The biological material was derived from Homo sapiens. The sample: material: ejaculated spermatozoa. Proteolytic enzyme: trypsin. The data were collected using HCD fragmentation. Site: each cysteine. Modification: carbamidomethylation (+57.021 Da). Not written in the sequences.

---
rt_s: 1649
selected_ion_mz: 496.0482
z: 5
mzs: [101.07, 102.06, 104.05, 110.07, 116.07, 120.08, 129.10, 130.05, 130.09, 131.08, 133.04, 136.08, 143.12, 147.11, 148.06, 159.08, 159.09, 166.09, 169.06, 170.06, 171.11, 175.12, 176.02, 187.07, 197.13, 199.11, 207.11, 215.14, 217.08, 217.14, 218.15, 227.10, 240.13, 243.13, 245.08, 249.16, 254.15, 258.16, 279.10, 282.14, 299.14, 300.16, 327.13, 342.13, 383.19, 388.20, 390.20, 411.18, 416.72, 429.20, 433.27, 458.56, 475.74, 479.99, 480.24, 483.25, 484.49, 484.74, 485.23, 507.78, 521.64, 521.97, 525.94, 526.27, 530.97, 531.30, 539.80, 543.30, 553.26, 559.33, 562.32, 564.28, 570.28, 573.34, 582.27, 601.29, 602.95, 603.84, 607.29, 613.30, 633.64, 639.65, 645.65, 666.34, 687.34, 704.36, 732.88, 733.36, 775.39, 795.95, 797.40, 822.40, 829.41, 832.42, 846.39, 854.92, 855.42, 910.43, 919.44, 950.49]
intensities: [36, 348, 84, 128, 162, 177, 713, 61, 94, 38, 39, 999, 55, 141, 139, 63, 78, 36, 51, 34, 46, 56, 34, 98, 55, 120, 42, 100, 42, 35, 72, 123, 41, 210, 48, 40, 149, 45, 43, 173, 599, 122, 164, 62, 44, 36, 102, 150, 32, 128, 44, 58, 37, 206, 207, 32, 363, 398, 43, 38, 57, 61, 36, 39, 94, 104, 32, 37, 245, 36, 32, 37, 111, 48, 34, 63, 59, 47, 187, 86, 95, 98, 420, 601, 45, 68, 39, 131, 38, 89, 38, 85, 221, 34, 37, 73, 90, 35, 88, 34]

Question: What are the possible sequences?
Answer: EGLELPEDEEEKKKMEESKAK
Confidence: confident

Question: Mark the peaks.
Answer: 102.06 (a1), 104.05 (Imm-M), 129.10 (y1-H2O), 130.09 (y1-NH3), 147.11 (y1), 159.08 (a2), 169.06 (b2-H2O), 187.07 (b2), 217.14 (y4(2+)), 218.15 (y2), 282.14 (b3-H2O), 300.16 (b3), 342.13 (internal PED), 411.18 (b4-H2O), 429.20 (b4), 433.27 (y4), 475.74 (y8(2+)), 539.80 (y9(2+)), 562.32 (y5), 570.28 (y14(3+)), 603.84 (y10(2+)), 613.30 (y15(3+)), 645.65 (y16(3+)), 732.88 (y12(2+)), 797.40 (y13(2+)), 822.40 (y7), 854.92 (y14(2+)), 855.42 (y14(2+) iso1), 910.43 (y15-H2O(2+)), 919.44 (y15(2+)), 950.49 (y8)

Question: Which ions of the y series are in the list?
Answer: y1, y2, y4, y5, y7, y8, y9, y10, y12, y13, y14, y15 and y16.

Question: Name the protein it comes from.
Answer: Heat shock protein HSP 90-beta (HSP90AB1, P08238), residues 539 to 559.

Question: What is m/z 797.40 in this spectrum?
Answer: m/z 797.40 is identified as y13(2+), representing the last 13 residues (EEEKKKMEESKAK), charge 2+.